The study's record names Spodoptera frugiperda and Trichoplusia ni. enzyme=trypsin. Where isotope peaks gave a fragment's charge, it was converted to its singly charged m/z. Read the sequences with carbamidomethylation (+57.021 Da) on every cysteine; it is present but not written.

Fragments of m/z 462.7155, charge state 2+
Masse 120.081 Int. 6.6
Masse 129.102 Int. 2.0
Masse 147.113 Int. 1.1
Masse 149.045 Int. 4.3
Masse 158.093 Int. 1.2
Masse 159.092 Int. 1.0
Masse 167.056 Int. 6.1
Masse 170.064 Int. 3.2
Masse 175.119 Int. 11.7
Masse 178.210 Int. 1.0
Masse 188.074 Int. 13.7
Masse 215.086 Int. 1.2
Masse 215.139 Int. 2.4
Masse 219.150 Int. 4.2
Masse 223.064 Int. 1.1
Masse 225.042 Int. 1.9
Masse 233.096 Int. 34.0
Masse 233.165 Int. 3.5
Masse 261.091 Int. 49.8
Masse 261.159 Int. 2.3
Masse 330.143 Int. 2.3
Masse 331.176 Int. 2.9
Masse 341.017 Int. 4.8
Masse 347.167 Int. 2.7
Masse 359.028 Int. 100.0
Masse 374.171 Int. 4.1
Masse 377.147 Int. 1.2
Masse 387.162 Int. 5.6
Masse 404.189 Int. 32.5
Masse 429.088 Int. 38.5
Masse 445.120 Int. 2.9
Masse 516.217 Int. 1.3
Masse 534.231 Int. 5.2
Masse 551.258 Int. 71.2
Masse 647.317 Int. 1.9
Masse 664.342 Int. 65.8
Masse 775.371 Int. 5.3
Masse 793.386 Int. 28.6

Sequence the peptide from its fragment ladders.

Neutral mass 923.416 Da (precursor m/z 462.7155, 2+).

The y-ion series, read from the C-terminus, with a start of 19.018 (water plus a proton):
y1 175.119: +156.101 = R
y3 347.167: +172.048 = a gap (could be D + G, in either order)
y4 404.189: +57.022 = G
y5 551.258: +147.069 = F
y6 664.342: +113.084 = L/I
y7 793.386: +129.044 = E
Beyond the last y ion, up to the whole peptide (MH+): 131.04 = M

In the b series, reading runs from the N-terminus and begins at a proton (1.007):
b2 261.091: +260.084 = a gap (could be E + M, in either order)
b3 374.171: +113.080 = L/I

Together the steps give MELFG[gap 172.048]R, with each open stretch written as its mass. I and L are not distinguished.

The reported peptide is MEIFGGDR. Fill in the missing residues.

172.048 Da is GD, whose residues add up to 172.048.
Total: 923.417 Da calculated, 923.416 Da from the precursor.

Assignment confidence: 0.99
Ion assignments:
| m/z | ion |
|---|---|
| 551.26 | y5 |
| 664.34 | y6 |
| 261.09 | b2 |
| 233.10 | a2 |
| 404.19 | y4 |
| 793.39 | y7 |
| 175.12 | y1 |
| 120.08 | imm(F) |
| 387.16 | y4-17 |
| 775.37 | y7-18 |
| 534.23 | y5-17 |
| 374.17 | b3 |
| 233.17 | int IF-28 |
| 347.17 | y3 |
| 261.16 | int IF |
| 330.14 | y3-17 |
| 647.32 | y6-17 |
| 377.15 | int FGGD |
| 158.09 | y1-17 |